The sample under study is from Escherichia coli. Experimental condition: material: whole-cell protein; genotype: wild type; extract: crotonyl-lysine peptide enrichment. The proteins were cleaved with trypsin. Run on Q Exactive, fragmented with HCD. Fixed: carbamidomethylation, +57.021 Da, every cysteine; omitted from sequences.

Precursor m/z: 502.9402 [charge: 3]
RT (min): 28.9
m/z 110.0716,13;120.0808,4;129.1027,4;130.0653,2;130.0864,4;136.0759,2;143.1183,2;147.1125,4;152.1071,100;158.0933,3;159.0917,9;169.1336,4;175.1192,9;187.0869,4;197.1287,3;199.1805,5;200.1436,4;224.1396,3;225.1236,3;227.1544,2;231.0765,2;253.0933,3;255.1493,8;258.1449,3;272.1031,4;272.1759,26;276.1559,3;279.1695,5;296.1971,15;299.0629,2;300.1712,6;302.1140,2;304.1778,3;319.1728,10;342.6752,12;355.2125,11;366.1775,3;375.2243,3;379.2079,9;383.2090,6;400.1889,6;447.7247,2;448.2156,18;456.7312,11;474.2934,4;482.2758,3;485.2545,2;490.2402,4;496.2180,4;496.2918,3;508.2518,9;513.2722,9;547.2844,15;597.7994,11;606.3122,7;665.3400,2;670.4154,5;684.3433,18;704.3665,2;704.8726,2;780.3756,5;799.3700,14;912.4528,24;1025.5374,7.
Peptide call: VK(+68.03)WILDHVEGSR [99%]
Formula: C69H107N19O19
Theoretical neutral mass: 1505.7991 Da
Mass error: -0.2 ppm
Matched intensity: 56%
Bonds covered: 10 of 11
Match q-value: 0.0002
Order not shown by the fragments: G10-S11
Ions assigned:
* 272.1759 = int WI-CO
* 912.4528 = y8
* 684.3433 = y6
* 448.2156 = y4
* 296.1971 = b2
* 547.2844 = y5
* 799.3700 = y7
* 110.0716 = imm H
* 342.6752 = y6++
* 355.2125 = int K(+68.03)W-CO
* 456.7312 = y8++
* 597.7994 = y10-NH3++
* 319.1728 = y3
* 175.1192 = y1
* 159.0917 = imm W
* 513.2722 = y9++
* 606.3122 = y10++
* 1025.5374 = y9
* 300.1712 = int WI
* 383.2090 = int K(+68.03)W
* 400.1889 = y7++
* 279.1695 = b2-NH3
* 158.0933 = y1-NH3
* 482.2758 = b3
* 366.1775 = int LDH
* 253.0933 = int DH
* 496.2918 = int K(+68.03)WI
* 447.7247 = y8-H2O++
* 704.8726 = y11++ isotope
* 704.3665 = y11++